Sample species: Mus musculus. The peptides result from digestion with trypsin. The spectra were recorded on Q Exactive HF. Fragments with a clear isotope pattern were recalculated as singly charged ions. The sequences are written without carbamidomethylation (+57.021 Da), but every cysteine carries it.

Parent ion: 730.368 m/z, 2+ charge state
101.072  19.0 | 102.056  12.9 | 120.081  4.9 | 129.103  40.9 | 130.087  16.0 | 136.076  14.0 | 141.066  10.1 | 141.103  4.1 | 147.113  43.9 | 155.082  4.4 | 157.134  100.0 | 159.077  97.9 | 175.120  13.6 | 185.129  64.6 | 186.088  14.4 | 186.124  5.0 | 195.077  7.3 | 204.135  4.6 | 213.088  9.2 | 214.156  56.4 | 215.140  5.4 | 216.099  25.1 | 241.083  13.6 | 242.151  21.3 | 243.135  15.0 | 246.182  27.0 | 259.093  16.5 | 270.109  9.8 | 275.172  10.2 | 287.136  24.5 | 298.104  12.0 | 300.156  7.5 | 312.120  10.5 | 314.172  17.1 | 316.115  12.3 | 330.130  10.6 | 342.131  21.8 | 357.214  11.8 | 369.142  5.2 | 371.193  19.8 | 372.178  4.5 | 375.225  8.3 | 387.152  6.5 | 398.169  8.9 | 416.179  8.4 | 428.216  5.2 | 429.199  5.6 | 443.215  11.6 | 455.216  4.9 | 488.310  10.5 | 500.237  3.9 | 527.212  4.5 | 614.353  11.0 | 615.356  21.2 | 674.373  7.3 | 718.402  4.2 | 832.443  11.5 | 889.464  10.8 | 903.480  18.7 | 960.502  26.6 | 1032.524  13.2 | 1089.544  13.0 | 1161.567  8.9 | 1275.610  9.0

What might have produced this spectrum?
LAGEGQ[Deamidated]AIDGAELSK - near certain, 99%

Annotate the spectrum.
157.13 is a2+; 185.13 is b2+; 214.16 is a3+; 147.11 is y1+; 129.10 is y1-H2O+; 242.15 is b3+; 371.19 is b4+; 903.48 is y9+; 314.17 is int Q[Deamidated]AI; 130.09 is y1-NH3+; 1032.52 is y10+; 1089.54 is y11+; 102.06 is E immonium; 316.12 is int EGQ[Deamidated]; 298.10 is int EGQ[Deamidated]-H2O; 832.44 is y8+; 1275.61 is y13+; 300.16 is int AID; 387.15 is int EGQ[Deamidated]A; 429.20 is int Q[Deamidated]AID; 428.22 is b5+

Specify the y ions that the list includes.
y1, y8, y9, y10, y11 and y13.

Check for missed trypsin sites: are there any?
The peptide contains none.

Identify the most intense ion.
That peak, m/z 157.134, is a2+: the first 2 residues (LA), charge 1+, minus CO.

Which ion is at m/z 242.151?
m/z: 242.151 | Ion: b3+ | Description: the first 3 residues (LAG), charge 1+